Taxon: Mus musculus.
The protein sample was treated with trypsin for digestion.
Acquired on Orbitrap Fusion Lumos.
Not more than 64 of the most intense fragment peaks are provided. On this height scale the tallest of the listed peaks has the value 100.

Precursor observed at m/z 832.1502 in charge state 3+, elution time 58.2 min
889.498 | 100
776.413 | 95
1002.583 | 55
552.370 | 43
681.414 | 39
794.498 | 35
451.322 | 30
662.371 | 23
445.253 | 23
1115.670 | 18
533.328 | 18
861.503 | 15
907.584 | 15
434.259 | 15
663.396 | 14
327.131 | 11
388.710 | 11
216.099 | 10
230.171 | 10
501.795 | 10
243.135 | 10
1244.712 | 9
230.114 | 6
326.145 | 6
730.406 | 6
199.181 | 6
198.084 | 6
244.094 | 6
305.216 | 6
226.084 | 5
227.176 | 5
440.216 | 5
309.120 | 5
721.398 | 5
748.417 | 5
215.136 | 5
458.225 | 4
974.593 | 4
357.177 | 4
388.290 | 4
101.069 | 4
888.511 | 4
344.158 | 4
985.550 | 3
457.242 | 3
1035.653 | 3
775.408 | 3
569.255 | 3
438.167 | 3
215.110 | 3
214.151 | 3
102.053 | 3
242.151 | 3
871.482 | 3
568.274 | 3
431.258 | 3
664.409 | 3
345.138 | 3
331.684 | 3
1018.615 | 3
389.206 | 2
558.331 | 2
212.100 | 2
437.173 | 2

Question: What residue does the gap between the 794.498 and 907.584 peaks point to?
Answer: They sit 113.086 apart, and that matches leucine or isoleucine (L/I) (residue mass 113.084).

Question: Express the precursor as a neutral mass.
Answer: The neutral mass is 2493.429 Da, from (m/z − 1.00728) × 3.

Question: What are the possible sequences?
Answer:
- [+304.2071]-EVENLILENTQLLETK[+304.2071]	0.99

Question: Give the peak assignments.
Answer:
  889.498 b_5
  776.413 b_4
  1002.583 b_6
  552.370 y_2
  681.414 y_3
  794.498 y_4
  451.322 y_1
  662.371 b_3
  1115.670 b_7
  533.328 b_2
  861.503 a_5
  907.584 y_5
  434.259 b_1
  216.099 int(NT)
  243.135 int(LE)
  1244.712 b_8
  230.114 int(TQ)
  326.145 int(NTQ-H2O)
  199.181 int(LI-CO)
  244.094 int(EN)
  305.216 intact tag
  226.084 int(EN-H2O)
  227.176 int(LI)
  748.417 a_4
  458.225 int(LENT)
  974.593 a_6
  357.177 int(ENL)
  344.158 int(NTQ)
  985.550 b_6-NH3
  457.242 int(NTQL)
  242.151 int(QL)
  871.482 b_5-H2O
  1018.615 y_6-NH3

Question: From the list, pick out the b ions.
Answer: b1, b2, b3, b4, b5, b6, b7 and b8.

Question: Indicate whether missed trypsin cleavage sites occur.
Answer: No.